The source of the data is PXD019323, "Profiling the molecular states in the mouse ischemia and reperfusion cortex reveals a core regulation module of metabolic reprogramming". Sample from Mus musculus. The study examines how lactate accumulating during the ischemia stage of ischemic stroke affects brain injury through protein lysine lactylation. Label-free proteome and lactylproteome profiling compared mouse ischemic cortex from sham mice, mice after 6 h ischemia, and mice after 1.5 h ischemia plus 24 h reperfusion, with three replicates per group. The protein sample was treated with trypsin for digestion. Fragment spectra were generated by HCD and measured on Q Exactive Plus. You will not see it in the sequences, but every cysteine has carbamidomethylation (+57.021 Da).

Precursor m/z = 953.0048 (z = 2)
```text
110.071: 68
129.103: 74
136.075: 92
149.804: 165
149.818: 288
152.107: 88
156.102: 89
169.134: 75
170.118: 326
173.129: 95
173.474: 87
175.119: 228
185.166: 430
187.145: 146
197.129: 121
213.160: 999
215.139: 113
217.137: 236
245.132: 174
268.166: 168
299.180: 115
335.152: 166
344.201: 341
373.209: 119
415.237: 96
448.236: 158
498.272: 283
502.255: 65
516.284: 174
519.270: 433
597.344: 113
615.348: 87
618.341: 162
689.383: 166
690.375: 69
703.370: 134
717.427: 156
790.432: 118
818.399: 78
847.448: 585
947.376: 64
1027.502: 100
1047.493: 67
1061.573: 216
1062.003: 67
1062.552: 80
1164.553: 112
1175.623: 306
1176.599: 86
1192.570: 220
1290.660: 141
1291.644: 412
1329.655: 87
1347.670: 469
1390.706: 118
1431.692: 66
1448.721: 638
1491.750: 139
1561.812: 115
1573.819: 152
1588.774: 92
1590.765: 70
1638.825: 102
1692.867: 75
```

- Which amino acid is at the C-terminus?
  Arginine [R].

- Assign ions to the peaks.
  y1 at 175.119, a2 at 185.166, IT-CO internal at 187.145, IT-H2O internal at 197.129, b2 at 213.160, IT internal at 215.139, IM-CO internal at 217.137, IM internal at 245.132, y2 at 335.152, b3 at 344.201, K[+86.0368]GT internal at 373.209, y3 at 448.236, y4 at 519.270, b6-H2O at 597.344, b6 at 615.348, y5 at 618.341, y6 at 689.383, y7 at 790.432, y8 at 847.448, y9 at 1061.573, y10 at 1175.623, y11 at 1290.660, y12-H2O at 1329.655, y12 at 1347.670, y13-NH3 at 1431.692, y13 at 1448.721, y14 at 1561.812, y15 at 1692.867

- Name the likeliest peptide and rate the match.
  VIMITGDNK[+86.0368]GTAVAICR 90%

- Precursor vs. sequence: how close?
  We calculate m/z 953.0003, so the error is +4.8 ppm.